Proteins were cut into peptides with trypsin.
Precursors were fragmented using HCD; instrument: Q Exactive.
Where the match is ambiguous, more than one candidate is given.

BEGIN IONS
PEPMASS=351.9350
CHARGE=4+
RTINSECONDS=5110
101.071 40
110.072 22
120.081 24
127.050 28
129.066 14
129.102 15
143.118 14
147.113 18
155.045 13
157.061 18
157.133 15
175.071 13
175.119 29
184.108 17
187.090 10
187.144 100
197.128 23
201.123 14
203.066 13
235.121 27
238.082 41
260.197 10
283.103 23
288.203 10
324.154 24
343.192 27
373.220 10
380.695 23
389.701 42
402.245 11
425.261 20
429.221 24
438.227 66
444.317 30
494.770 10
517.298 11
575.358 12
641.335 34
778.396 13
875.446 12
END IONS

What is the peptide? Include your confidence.
TLSDLPHTDHIR (very high)

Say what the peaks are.
110.072 immonium H; 175.071 SD-CO internal; 175.119 y1; 187.144 a2; 197.128 b2-H2O; 201.123 LS internal; 203.066 SD internal; 235.121 PH internal; 288.203 y2; 380.695 y6-H2O^2; 389.701 y6^2; 425.261 y3; 429.221 y7-H2O^2; 438.227 y7^2; 494.770 y8^2; 641.335 y5; 778.396 y6; 875.446 y7

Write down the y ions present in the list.
y1, y2, y3, y5, y6, y7 and y8.

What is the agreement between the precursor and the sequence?
From the calculated m/z, 351.9362, an error of -3.4 ppm follows.